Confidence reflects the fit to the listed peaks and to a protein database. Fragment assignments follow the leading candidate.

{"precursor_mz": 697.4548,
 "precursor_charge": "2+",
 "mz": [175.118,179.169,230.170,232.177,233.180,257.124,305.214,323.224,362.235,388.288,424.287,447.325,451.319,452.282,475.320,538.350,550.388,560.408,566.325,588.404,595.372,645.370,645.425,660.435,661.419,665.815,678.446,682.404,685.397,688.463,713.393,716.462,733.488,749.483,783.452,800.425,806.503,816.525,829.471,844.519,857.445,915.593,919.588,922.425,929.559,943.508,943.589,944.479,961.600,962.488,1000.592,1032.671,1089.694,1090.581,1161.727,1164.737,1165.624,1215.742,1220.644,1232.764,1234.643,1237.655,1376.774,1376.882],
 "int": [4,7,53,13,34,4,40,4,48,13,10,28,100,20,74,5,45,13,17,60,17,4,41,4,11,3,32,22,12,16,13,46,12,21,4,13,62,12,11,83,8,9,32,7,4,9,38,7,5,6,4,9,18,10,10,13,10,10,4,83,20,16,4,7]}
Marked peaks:
y1: 451.319
y2: 550.388
y3: 678.446
y4: 749.483
y5: 806.503
y6: 919.588
y7: 1032.671
b1: 362.235
b2: 475.320
b3: 588.404
b4: 645.425
b5: 716.462
b6: 844.519
b7: 943.589
y3-H2O: 660.435
y3-NH3: 661.419
a2: 447.325
a3: 560.408
a5: 688.463
a6: 816.525
a7: 915.593
int GAQ: 257.124
whole tag: 305.214
Assignment: (tmtpro)-GLLGAQVK(tmtpro) [confident, 99%]
Precursor mass error: +0.0 ppm
Backbone bonds with an ion: 7 of 7
Protein match: Platelet glycoprotein V (Gp5, O08742)
Species: Mus musculus
Precursor neutral mass: 1392.895 Da
Residues the ladder does not order: none

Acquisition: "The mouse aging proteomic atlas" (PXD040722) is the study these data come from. The biological material was derived from Mus musculus. The sample: strain: C57BL/6J; genotype: wild type; mixed in run: ages 6, 15, 24 and 30 months. Proteolysis was carried out with trypsin. Acquisition was done on Orbitrap Fusion Lumos.